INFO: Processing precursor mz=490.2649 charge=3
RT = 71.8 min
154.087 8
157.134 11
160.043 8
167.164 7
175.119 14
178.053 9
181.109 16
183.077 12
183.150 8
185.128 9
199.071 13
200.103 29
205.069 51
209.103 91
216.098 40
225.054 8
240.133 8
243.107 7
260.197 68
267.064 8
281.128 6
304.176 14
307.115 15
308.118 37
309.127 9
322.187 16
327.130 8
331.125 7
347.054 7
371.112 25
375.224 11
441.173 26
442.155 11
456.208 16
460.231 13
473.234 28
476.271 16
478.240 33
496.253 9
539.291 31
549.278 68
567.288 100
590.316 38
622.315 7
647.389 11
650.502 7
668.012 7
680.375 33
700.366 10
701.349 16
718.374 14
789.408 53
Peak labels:
ion	m/z
y2	260.197
y3	375.224
y4	476.271
y5	590.316
y6	718.374
y7	789.408
b2	209.103
b3	322.187
b5	496.253
b6	567.288
b7	680.375
y6-H2O	700.366
y6-NH3	701.349
b3-H2O	304.176
b5-H2O	478.240
b6-H2O	549.278
a2	181.109
a6	539.291
int(AL-CO)	157.134
int(AL)	185.128
int(AQ)	200.103
int(NT)	216.098
int(QN)	243.107
int(NTD)	331.125
Potential peptides:
1) HALSSALAQNTDLK	99%
Modifications: none | Elemental formula: C62H105N19O22 | Matched intensity: 66% | Observed mass: 1467.773 Da

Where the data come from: Sample source (organism): Mus musculus. The peptides come from proteins digested with trypsin. These are HCD spectra acquired on Q Exactive.